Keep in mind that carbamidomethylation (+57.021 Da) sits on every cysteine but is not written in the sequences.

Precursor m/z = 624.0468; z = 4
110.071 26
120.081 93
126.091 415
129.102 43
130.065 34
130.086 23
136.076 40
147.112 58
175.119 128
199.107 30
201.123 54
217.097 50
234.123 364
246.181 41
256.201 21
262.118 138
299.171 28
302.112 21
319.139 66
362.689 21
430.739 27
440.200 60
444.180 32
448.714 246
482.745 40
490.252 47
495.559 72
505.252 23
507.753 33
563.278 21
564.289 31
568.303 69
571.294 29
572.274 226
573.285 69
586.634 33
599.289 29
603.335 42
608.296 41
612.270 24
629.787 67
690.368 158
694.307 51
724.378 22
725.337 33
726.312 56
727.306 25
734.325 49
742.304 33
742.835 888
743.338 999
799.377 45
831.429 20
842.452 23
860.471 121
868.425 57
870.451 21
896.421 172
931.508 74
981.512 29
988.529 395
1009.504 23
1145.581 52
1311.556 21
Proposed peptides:
#1 GDDRPANK[Acetyl]IPEDERDYYLER | firm
Calculated mass: 2492.1568 Da; Precursor error: +0.5 ppm; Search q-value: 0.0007; Taxon: Streptomyces coelicolor; Precursor neutral mass: 2492.158 Da; Residues whose order the peaks leave open: G1-R4, P5-A6, R14-E19
Peak identities: [(175.119, "y(1)"), (507.753, "y(7)++"), (572.274, "y(8)++"), (629.787, "y(9)++"), (694.307, "y(10)++"), (742.835, "y(11)++"), (495.559, "y(11)+++"), (799.377, "y(12)++"), (444.180, "b(4)"), (612.270, "b(6)"), (726.312, "b(7)"), (896.421, "b(8)"), (448.714, "b(8)++"), (1009.504, "b(9)"), (505.252, "b(9)++"), (563.278, "y(4)-NH3"), (734.325, "y(11)-NH3++"), (262.118, "b(5)-H2O++"), (440.200, "b(8)-NH3++"), (868.425, "a(8)"), (981.512, "a(9)"), (742.304, "internal PEDERD"), (126.091, "imm K(ac)-NH3"), (136.076, "imm Y"), (743.338, "y(11)++ iso1")]

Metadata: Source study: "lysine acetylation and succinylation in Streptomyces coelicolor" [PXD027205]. The sample was taken from Streptomyces coelicolor. The protein sample was treated with trypsin for digestion. The measurements used Q Exactive HF-X as the mass spectrometer and HCD for fragmentation.